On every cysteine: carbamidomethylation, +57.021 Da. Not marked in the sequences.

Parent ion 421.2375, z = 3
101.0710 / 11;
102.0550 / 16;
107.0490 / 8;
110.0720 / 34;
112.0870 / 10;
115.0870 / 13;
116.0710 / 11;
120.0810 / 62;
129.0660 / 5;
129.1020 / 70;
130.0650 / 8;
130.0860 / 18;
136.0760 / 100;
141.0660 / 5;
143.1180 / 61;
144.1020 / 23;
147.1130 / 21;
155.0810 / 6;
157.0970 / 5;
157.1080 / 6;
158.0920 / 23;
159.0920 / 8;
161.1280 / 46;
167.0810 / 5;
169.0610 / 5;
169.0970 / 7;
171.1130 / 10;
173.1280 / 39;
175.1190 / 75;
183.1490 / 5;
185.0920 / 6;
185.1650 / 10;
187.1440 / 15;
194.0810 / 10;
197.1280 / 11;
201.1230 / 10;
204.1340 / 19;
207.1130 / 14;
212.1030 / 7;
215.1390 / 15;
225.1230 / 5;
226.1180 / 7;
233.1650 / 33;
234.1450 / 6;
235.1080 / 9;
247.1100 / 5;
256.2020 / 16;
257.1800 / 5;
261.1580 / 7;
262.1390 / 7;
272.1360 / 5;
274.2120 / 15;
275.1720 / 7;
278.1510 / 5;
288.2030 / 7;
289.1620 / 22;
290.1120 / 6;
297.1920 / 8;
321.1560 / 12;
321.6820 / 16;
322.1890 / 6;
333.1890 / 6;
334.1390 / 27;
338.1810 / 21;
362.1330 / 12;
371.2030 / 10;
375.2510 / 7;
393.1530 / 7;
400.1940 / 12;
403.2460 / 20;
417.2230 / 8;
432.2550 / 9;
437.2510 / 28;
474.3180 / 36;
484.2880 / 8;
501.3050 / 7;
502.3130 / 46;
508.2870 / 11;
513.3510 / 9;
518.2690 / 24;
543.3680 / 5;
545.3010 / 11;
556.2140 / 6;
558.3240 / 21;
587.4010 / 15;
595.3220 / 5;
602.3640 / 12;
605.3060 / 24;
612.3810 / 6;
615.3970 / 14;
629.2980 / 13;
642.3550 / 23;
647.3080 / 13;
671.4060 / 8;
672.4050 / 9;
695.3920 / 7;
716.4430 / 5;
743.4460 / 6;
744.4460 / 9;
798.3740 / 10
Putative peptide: RVFVIETQGGR
Reliability: 0.99
Theoretical neutral mass: 1260.6939 Da
Precursor mass error: -2.5 ppm
Share of listed intensity explained: 29%
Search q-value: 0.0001
Organism: Neurospora crassa
Neutral mass: 1260.691 Da
Identified fragments: 175.1190 [y1], 289.1620 [y3], 417.2230 [y4], 518.2690 [y5], 647.3080 [y6], 403.2460 [b3], 502.3130 [b4], 615.3970 [b5], 744.4460 [b6], 157.1080 [y1-18], 158.0920 [y1-17], 272.1360 [y3-17], 400.1940 [y4-17], 629.2980 [y6-18], 120.0810 [b2-17^2+], 375.2510 [a3], 474.3180 [a4], 587.4010 [a5], 716.4430 [a6], 101.0710 [imm(Q)], 102.0550 [imm(E)], 112.0870 [imm(R-17)]

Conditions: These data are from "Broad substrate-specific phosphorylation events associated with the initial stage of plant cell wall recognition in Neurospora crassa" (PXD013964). Taxonomy: Neurospora crassa. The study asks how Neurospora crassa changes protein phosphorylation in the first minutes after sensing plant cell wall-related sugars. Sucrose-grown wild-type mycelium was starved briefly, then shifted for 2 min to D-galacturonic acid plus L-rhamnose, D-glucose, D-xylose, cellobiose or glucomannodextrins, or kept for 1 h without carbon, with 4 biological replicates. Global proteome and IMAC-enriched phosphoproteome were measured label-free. Proteolytic enzyme: trypsin. These spectra were measured on Q Exactive.